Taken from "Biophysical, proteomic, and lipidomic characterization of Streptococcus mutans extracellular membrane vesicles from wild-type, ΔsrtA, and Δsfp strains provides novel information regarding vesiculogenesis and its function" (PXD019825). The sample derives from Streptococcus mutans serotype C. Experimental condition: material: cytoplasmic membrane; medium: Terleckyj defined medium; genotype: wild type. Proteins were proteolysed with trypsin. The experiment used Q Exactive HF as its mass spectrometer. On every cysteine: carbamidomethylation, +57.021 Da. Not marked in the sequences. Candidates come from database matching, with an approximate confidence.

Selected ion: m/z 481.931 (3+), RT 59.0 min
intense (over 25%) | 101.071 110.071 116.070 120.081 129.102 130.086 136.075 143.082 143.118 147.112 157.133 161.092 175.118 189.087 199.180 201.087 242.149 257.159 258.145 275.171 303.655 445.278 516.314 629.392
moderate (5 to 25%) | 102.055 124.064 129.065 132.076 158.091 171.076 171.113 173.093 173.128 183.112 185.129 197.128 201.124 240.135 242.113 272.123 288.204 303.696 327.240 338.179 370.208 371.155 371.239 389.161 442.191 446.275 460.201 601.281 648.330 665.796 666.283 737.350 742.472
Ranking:
#1 STAEANQLIAGLQK: near certain
Mods: none; Chemical formula: C61H106N18O22; Share of listed intensity explained: 50%; Bonds covered: 9 of 13; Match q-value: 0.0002; Order not fixed by the main ion series: S1-T2, A3-E4, N6-Q7, G11-L12
Interpreted peaks: 101.071 [imm(Q)] | 102.055 [imm(E)] | 129.102 [y(1)-H2O] | 130.086 [y(1)-NH3] | 147.112 [y(1)] | 161.092 [a(2)] | 171.076 [b(2)-H2O] | 189.087 [b(2)] | 242.113 [b(3)-H2O] | 242.149 [int(IAG)] | 257.159 [y(2)-H2O] | 258.145 [y(2)-NH3] | 272.123 [int(AEA)] | 275.171 [y(2)] | 370.208 [int(AGLQ)] | 371.155 [b(4)-H2O] | 389.161 [b(4)] | 442.191 [b(5)-H2O] | 445.278 [y(4)] | 460.201 [b(5)] | 516.314 [y(5)] | 629.392 [y(6)] | 742.472 [y(7)]